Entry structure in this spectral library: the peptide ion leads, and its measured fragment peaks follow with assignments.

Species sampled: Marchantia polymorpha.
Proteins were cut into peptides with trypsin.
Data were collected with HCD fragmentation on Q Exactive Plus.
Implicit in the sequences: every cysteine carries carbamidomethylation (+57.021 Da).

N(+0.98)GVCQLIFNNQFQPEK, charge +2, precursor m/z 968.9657
(127.950) 3
(129.102) 6 (y1-H2O)
(130.086) 4 (y1-NH3)
(133.043) 17 (immonium C(cam))
(147.112) 15 (y1)
(175.119) 4
(178.064) 8
(199.107) 4 (int(PE-CO))
(227.102) 12 (int(PE))
(244.129) 6 (a3)
(258.122) 6
(272.123) 17 (b3)
(276.156) 5 (y2)
(289.096) 35 (int(CQ))
(289.145) 4
(318.148) 6
(329.160) 10
(341.145) 3
(355.196) 5 (y3-H2O)
(373.207) 100 (y3)
(385.153) 5
(402.180) 20 (int(CQL))
(432.153) 10 (b4)
(449.179) 4
(483.258) 7 (y4-H2O)
(484.240) 12 (y4-NH3)
(496.236) 4
(501.266) 10 (y4)
(504.218) 5 (int(FNNQ))
(515.265) 5 (int(CQLI))
(543.186) 4 (b5-NH3)
(560.212) 12 (b5)
(628.275) 6
(645.302) 9 (a6)
(648.333) 10 (y5)
(655.286) 5 (b6-H2O)
(656.270) 12 (b6-NH3)
(673.295) 27 (b6)
(758.388) 4 (y6-H2O)
(759.375) 3
(762.318) 4
(776.390) 5 (y6)
(779.346) 5
(786.380) 11 (b7)
(890.434) 12 (y7)
(901.496) 4
(933.446) 4 (b8)
(960.443) 3 (precursor-NH3^2+)
(987.500) 7
(988.512) 12
(1004.476) 22 (y8)
(1047.470) 7
(1103.538) 3
(1134.523) 7 (y9-NH3)
(1151.545) 62 (y9)
(1216.619) 5
(1247.607) 4 (y10-NH3)
(1251.641) 4
(1264.630) 37 (y10)
(1275.580) 5
(1377.713) 18 (y11)
(1488.738) 3 (y12-NH3)
(1495.663) 6
(1505.776) 6 (y12)
Estimated confidence: near certain, 98%